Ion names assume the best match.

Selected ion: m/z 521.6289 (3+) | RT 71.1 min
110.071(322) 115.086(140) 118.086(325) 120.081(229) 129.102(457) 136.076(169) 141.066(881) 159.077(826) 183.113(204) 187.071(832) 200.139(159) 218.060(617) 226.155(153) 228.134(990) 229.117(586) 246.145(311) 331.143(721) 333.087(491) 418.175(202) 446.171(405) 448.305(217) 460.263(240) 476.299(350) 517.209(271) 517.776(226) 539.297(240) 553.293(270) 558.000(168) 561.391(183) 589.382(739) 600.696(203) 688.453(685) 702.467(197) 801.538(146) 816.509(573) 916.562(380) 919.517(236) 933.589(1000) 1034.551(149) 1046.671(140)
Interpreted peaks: 118.086 -> y1, 246.145 -> y2, 933.589 -> y8, 1046.671 -> y9, 187.071 -> b2, 517.209 -> b5, 553.293 -> b10²⁺, 228.134 -> y2-H2O, 229.117 -> y2-NH3, 916.562 -> y8-NH3, 159.077 -> a2, 331.143 -> internal CNL, 333.087 -> internal DCN, 446.171 -> internal DCNL, 476.299 -> internal PKLH, 589.382 -> internal PKLHI, 688.453 -> internal PKLHIV, 110.071 -> H immonium
Interpretation: ADCNLLPKLHIVQV
Est. probability: 0.90
Not ruled out: n/a
Modified residues: none | Monoisotopic mass: 1561.8650 Da | Precursor mass error: -0.1 ppm | Explained intensity: 62% | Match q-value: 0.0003

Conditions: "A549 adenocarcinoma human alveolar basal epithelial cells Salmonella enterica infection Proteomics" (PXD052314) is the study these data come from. Species listed for the study: Escherichia coli and Homo sapiens. Conditions of this sample: strain: A549; material: cells. Which protease was used? None; the peptides were measured undigested. The instrument was Orbitrap Exploris 480, and the fragmentation method was HCD.